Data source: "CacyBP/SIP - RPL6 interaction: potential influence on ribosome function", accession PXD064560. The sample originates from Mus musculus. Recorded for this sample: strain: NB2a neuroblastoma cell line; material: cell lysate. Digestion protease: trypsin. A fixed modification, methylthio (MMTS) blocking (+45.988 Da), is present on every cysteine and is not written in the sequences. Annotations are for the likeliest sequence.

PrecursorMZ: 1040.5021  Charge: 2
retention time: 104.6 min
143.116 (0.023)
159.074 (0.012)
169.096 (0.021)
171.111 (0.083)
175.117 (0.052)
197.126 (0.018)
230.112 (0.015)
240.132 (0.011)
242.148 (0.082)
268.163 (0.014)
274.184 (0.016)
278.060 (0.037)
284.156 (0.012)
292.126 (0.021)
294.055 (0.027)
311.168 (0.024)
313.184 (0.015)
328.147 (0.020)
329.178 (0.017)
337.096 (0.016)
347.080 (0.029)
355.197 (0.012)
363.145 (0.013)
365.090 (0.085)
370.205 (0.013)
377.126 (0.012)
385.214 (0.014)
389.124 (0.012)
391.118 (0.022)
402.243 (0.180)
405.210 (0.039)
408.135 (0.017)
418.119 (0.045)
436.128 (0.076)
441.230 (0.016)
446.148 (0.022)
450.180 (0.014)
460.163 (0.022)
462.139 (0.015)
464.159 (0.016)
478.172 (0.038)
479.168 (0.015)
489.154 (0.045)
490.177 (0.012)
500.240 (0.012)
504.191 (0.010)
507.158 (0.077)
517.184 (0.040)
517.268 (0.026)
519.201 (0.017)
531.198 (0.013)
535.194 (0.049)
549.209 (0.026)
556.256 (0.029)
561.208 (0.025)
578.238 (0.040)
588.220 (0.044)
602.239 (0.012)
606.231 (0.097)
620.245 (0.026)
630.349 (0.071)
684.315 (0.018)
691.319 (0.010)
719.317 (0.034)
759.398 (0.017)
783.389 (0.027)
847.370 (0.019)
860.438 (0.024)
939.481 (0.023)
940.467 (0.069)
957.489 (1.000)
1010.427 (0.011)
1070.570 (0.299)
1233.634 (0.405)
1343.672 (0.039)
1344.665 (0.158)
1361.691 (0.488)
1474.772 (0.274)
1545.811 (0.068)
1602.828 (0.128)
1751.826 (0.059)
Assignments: 175.117 is y1 | 274.184 is y2 | 402.243 is y3 | 517.268 is y4 | 630.349 is y5 | 759.398 is y6 | 860.438 is y7 | 957.489 is y8 | 1070.570 is y9 | 1233.634 is y10 | 1361.691 is y11 | 1474.772 is y12 | 1545.811 is y13 | 1602.828 is y14 | 1751.826 is y15 | 171.111 is b2 | 242.148 is b3 | 329.178 is b4 | 478.172 is b5 | 535.194 is b6 | 606.231 is b7 | 719.317 is b8 | 847.370 is b9 | 1010.427 is b10 | 385.214 is y3-NH3 | 500.240 is y4-NH3 | 939.481 is y8-H2O | 940.467 is y8-NH3 | 1343.672 is y11-H2O | 1344.665 is y11-NH3 | 311.168 is b4-H2O | 460.163 is b5-H2O | 517.184 is b6-H2O | 588.220 is b7-H2O | 143.116 is a2 | 450.180 is a5 | 578.238 is a7 | 691.319 is a8 | 159.074 is internal AS | 230.112 is internal AAS | 278.060 is internal CGA | 292.126 is internal QY | 294.055 is internal SCG | 313.184 is internal AIQ | 328.147 is internal PTE | 365.090 is internal ASCG | 370.205 is internal GAIQ | 405.210 is internal IQY | 441.230 is internal IPTE | 556.256 is internal PTELD | 684.315 is internal PTELDQ
Ranking:
1. VAASCGAIQYIPTELDQVR, 99%
Chemical formula: C89H146N24O29S2 | Error: -11.2 ppm | Bonds covered: 17 of 18 | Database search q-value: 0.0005 | Protein's organism: Mus musculus